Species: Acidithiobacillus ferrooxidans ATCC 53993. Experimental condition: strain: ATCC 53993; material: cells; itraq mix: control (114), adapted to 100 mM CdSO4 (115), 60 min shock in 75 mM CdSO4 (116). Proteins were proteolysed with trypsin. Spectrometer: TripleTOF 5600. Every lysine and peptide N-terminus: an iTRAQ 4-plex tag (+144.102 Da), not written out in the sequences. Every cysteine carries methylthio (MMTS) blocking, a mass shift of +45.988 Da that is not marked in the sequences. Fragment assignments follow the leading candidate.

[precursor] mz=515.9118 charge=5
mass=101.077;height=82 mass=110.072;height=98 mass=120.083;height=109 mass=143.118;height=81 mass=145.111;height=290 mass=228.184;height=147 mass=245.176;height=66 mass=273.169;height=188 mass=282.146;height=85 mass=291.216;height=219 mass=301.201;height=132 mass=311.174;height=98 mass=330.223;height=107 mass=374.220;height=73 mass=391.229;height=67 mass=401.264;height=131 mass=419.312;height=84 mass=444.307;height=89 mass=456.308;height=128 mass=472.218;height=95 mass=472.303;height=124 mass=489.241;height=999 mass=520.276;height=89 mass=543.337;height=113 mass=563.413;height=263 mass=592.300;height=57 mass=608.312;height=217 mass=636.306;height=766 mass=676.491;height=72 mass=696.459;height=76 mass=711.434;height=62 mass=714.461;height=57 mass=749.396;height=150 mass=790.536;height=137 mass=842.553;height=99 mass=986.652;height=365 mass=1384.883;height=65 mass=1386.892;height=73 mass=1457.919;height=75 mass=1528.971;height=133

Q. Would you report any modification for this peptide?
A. The answer is no.

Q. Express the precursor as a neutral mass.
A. Result 2574.523 Da; calc: (m/z − 1.00728) × 5.

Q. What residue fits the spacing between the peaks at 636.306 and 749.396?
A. The gap equals 113.090 and corresponds to leucine or isoleucine (L/I), which has a residue mass of 113.084.

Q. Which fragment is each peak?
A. {"y1": 291.22, "y2": 563.41, "y3": 676.49, "y4": 790.54, "y6": 986.65, "y9": 1386.89, "y11": 1528.97, "b1": 273.17, "b2": 374.22, "b3": 489.24, "b4": 636.31, "b5": 749.40, "b3-NH3": 472.22, "a1": 245.18, "a4": 608.31, "int. GK": 330.22, "int. AGK": 401.26, "immonium F": 120.08}

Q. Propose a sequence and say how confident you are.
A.
  QTDFIQAVAAAGKPVNIKK [0.99]

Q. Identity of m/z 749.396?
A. The peak at m/z 749.396 comes from b5, that is, the first 5 residues (QTDFI), charge 1+.

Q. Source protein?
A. 2-dehydro-3-deoxyphosphooctonate aldolase (kdsA, B5EPM6), residues 116 to 134.

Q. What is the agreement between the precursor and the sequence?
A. Expected m/z 515.9142; deviation -4.6 ppm.

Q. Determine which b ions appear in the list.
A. b1, b2, b3, b4 and b5.